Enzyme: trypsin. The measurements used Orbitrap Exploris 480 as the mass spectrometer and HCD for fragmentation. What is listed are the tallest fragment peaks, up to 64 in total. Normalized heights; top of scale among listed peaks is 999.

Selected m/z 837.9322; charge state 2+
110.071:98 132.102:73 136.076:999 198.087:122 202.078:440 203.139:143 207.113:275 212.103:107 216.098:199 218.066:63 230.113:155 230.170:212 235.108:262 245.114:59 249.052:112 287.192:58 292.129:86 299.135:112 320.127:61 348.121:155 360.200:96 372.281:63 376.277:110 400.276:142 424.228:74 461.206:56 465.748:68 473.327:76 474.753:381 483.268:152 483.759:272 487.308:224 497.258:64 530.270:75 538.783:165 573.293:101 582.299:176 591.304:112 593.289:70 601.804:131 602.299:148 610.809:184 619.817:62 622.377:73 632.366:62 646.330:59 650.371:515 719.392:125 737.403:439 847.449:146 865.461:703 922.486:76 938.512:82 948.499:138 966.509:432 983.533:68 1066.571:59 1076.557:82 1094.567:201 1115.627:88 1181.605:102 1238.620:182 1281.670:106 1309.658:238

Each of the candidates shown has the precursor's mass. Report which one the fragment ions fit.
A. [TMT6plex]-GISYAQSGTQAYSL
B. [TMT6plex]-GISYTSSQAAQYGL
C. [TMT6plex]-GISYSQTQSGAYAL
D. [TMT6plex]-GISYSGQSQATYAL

Option C. In terms of matched b and y ions, the counts are 6 for A, 5 for B, 13 for C and 9 for D.

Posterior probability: 0.99
What each peak is: y1 = 132.102, Imm-Y = 136.076, internal SQ-H2O = 198.087, y2 = 203.139, internal AY-CO = 207.113, internal QT-H2O = 212.103, internal SQ = 216.098, internal QT = 230.113, cleaved tag = 230.170, internal AY = 235.108, b1 = 287.192, internal GAY = 292.129, a2 = 372.281, b2 = 400.276, b3 = 487.308, a4 = 622.377, b4-H2O = 632.366, b4 = 650.371, b5-H2O = 719.392, b5 = 737.403, b6-H2O = 847.449, b6 = 865.461, a7 = 938.512, b7-H2O = 948.499, b7 = 966.509, a8 = 1066.571, b8-H2O = 1076.557, b8 = 1094.567, b9 = 1181.605, b10 = 1238.620, a11 = 1281.670, b11 = 1309.658